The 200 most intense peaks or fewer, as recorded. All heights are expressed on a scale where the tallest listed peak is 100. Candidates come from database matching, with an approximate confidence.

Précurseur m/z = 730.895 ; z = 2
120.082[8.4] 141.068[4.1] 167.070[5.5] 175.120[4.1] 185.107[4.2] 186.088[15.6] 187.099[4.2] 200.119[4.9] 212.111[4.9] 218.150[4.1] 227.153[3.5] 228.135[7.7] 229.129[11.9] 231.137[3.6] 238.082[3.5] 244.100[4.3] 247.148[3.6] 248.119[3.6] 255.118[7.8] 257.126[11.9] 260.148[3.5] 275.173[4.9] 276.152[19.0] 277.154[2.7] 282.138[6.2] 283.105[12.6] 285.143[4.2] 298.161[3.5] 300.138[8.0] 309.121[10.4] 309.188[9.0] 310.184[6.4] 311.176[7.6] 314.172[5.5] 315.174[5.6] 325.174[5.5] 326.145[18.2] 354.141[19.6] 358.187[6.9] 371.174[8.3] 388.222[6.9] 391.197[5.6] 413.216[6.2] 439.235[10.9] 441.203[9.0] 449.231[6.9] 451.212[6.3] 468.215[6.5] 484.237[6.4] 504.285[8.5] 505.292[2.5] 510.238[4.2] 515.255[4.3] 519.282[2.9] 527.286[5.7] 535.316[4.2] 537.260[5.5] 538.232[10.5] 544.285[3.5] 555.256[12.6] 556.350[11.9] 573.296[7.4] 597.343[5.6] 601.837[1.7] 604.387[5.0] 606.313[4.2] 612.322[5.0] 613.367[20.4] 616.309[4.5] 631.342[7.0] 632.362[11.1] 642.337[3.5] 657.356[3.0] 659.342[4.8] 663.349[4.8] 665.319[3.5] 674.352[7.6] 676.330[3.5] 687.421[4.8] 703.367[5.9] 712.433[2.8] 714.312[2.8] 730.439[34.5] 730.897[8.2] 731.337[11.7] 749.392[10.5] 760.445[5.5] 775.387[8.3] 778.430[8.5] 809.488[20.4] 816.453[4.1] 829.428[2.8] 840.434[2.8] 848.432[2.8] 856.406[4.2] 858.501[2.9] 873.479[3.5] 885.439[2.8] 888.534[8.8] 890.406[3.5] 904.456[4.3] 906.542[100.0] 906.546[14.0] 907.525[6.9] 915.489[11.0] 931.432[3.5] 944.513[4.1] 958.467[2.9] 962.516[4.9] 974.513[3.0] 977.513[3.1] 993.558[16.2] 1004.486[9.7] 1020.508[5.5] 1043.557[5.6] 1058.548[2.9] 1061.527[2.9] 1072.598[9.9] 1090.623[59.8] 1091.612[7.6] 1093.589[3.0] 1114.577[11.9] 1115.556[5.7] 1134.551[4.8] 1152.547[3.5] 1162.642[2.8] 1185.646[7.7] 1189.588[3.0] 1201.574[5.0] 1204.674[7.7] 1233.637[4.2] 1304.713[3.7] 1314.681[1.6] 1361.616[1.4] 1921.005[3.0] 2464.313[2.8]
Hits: {"GGAANPSPPVGPALGAK": "almost certain, 99%"}
Modified residues: none
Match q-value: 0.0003
What each peak is: 218.15 = y(2); 275.17 = y(3); 556.35 = y(6); 613.37 = y(7); 712.43 = y(8); 809.49 = y(9); 906.54 = y(10); 993.56 = y(11); 1090.62 = y(12); 1204.67 = y(13); 186.09 = b(3); 257.13 = b(4); 371.17 = b(5); 468.22 = b(6); 555.26 = b(7); 848.43 = b(10); 1314.68 = b(16); 1072.60 = y(12)-H2O; 354.14 = b(5)-NH3; 538.23 = b(7)-NH3; 229.13 = a(4); 730.90 = prec^2

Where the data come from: Proteins were cut into peptides with trypsin. The spectra were recorded on TripleTOF 5600.